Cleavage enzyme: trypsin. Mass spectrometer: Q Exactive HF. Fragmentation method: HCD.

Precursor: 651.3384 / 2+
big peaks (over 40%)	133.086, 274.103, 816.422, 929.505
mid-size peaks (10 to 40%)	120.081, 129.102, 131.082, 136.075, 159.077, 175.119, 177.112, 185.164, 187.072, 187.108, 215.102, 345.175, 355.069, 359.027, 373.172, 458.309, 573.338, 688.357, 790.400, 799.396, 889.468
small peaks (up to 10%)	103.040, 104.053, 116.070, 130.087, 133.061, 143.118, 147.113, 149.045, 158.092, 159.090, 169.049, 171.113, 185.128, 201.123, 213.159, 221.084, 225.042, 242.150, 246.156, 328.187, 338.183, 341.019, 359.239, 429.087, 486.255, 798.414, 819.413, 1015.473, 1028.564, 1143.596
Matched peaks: y1 = 175.119 | y2 = 246.156 | y3 = 359.239 | y4 = 458.309 | y5 = 573.338 | y6 = 688.357 | y7 = 816.422 | y8 = 929.505 | y9 = 1028.564 | y10 = 1143.596 | b2 = 159.077 | b3 = 274.103 | b4 = 373.172 | b5 = 486.255 | y1-NH3 = 158.092 | y7-H2O = 798.414 | y7-NH3 = 799.396 | a2 = 131.082 | a4 = 345.175 | int. LA = 185.128 | int. VL-CO = 185.164 | int. AD = 187.072 | int. DV-CO = 187.108 | int. VL = 213.159 | int. DV = 215.102 | int. LQ = 242.150 | int. DVL = 328.187
Top candidate: SADVLQDDVLAR
Chance of being right: 0.99
Competing matches: -
Modifications: none; Molecular formula: C54H92N16O21; Mass error: -0.0 ppm; Backbone bonds with an ion: 10 of 11; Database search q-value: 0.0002